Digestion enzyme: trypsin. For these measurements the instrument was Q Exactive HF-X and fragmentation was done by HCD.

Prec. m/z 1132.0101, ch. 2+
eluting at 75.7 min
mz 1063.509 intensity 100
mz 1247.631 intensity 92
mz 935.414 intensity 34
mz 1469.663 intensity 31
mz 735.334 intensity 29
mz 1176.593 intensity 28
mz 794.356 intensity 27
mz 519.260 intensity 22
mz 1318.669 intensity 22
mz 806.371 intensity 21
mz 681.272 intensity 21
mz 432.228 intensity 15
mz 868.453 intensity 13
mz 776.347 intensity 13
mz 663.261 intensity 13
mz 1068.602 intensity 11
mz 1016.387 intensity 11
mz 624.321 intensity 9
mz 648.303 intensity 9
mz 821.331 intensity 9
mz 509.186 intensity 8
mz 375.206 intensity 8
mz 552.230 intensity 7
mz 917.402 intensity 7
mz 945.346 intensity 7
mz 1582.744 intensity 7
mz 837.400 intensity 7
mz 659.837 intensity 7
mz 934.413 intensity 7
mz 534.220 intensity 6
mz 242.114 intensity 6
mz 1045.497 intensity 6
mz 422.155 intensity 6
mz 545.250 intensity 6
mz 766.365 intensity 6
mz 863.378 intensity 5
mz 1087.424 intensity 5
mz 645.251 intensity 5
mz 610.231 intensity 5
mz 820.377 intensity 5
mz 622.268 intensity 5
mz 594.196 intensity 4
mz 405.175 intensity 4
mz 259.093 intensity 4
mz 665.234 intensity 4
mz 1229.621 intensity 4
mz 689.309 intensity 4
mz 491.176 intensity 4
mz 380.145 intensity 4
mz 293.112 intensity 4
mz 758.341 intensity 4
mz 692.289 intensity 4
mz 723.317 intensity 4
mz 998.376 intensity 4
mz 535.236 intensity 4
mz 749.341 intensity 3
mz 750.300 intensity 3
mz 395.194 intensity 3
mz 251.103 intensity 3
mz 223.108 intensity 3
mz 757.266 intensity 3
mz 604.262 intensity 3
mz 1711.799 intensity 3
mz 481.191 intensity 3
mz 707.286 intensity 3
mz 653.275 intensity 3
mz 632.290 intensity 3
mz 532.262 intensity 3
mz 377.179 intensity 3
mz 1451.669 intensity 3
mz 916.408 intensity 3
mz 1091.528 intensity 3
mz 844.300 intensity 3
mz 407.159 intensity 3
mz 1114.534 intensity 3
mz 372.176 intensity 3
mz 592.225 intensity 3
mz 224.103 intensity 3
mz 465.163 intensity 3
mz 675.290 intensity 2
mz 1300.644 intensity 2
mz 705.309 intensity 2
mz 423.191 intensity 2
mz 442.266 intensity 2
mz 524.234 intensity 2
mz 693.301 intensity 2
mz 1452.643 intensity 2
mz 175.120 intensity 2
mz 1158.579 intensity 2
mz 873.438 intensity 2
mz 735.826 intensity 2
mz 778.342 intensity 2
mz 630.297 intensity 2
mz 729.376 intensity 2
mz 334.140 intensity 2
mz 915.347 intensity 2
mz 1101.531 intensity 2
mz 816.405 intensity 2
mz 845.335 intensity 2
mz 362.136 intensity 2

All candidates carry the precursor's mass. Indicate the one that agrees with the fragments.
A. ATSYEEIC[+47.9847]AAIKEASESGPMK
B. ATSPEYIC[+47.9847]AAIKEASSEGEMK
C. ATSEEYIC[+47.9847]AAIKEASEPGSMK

Pick A, ATSYEEIC[+47.9847]AAIKEASESGPMK.

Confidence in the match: very likely
Interpreted peaks:
mz,ion
223.108,SY-CO internal
242.114,b3-H2O
251.103,SY internal
259.093,EE internal
293.112,YE internal
362.136,SYE-H2O internal
372.176,EEI internal
375.206,y3
380.145,SYE internal
395.194,a4
405.175,b4-H2O
407.159,IC[+47.9847]AA internal
422.155,YEE internal
423.191,b4
432.228,y4
442.266,AIKE internal
465.163,EIC[+47.9847]A internal
481.191,TSYE internal
509.186,SYEE internal
519.260,y5
524.234,a5
532.262,y10^2+
534.220,b5-H2O
535.236,YEEI internal
552.230,b5
624.321,y12^2+
630.297,y6-H2O
648.303,y6
653.275,a6
659.837,y13^2+
663.261,b6-H2O
681.272,b6
735.334,y7
766.365,a7
776.347,b7-H2O
794.356,b7
806.371,y8
916.408,b17^2+
917.402,y9-H2O
935.414,y9
945.346,b8
998.376,b9-H2O
1016.387,b9
1045.497,y10-H2O
1063.509,y10
1087.424,b10
1158.579,y11-H2O
1176.593,y11
1229.621,y12-H2O
1247.631,y12
1318.669,y13
1452.643,y14-NH3
1469.663,y14
1582.744,y15
1711.799,y16